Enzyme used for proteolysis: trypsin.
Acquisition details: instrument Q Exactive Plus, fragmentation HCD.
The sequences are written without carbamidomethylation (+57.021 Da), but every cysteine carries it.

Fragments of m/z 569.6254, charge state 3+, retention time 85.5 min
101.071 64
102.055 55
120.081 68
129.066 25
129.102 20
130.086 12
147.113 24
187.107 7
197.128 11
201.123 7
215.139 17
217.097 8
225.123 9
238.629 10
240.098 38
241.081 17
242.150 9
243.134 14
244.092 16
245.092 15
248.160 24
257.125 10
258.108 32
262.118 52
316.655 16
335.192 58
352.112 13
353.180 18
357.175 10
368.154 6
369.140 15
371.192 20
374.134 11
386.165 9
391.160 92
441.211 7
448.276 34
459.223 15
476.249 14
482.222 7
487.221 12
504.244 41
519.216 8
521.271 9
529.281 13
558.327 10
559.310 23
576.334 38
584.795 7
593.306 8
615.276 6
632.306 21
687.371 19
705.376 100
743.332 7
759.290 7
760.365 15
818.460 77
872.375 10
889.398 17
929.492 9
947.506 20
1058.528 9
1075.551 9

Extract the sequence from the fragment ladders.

Precursor: m/z 569.6254; charge: 3+; neutral mass: 1705.854 Da.

We read the y series from the C-terminus, starting from water plus a proton (19.018):
y1 147.113: +128.095 = K
y2 248.160: +101.047 = T
y3 335.192: +87.032 = S
y4 448.276: +113.084 = L/I
y5 576.334: +128.058 = Q
y6 705.376: +129.042 = E
y7 818.460: +113.084 = L/I
y8 947.506: +129.046 = E
From: last y ion; to: whole peptide (MH+); difference: 759.36 = a gap that this step does not resolve

b series | from N-terminus | start H+ (1.007):
b2 262.118: +261.111 = a gap that fits F + N (order open)
b3 391.160: +129.042 = E
b4 504.244: +113.084 = L/I
b5 632.306: +128.062 = Q
b6 760.365: +128.059 = Q
b7 889.398: +129.033 = E

Partial sequence: [261.111 Da]ELQQELEQLSTK. Any L could be I.

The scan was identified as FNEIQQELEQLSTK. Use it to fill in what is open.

- FN: calculated 261.111, observed 261.111
Peptide mass: 1705.852 Da (calculated).

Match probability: 99%
Identified fragments: imm(Q) = 101.071 | imm(E) = 102.055 | imm(F) = 120.081 | y1-H2O = 129.102 | y1-NH3 = 130.086 | y1 = 147.113 | int(LS) = 201.123 | int(EI-CO) = 215.139 | int(EI-H2O) = 225.123 | int(QE-H2O) = 240.098 | int(IQ) = 242.150 | int(EI) = 243.134 | int(NE) = 244.092 | b2-NH3 = 245.092 | y2 = 248.160 | int(QQ) = 257.125 | int(QE) = 258.108 | b2 = 262.118 | y3 = 335.192 | int(EIQ-H2O) = 353.180 | int(NEI) = 357.175 | int(QQE-H2O) = 368.154 | int(EIQ) = 371.192 | b3-NH3 = 374.134 | int(QQE) = 386.165 | b3 = 391.160 | y4 = 448.276 | a4 = 476.249 | b4-NH3 = 487.221 | b4 = 504.244 | y9-H2O^2 = 529.281 | y5-H2O = 558.327 | y5-NH3 = 559.310 | y5 = 576.334 | y10-H2O^2 = 593.306 | b5-NH3 = 615.276 | b5 = 632.306 | y6-H2O = 687.371 | y6 = 705.376 | b6-NH3 = 743.332 | b6 = 760.365 | y7 = 818.460 | b7-NH3 = 872.375 | b7 = 889.398 | y8-H2O = 929.492 | y8 = 947.506 | y9-NH3 = 1058.528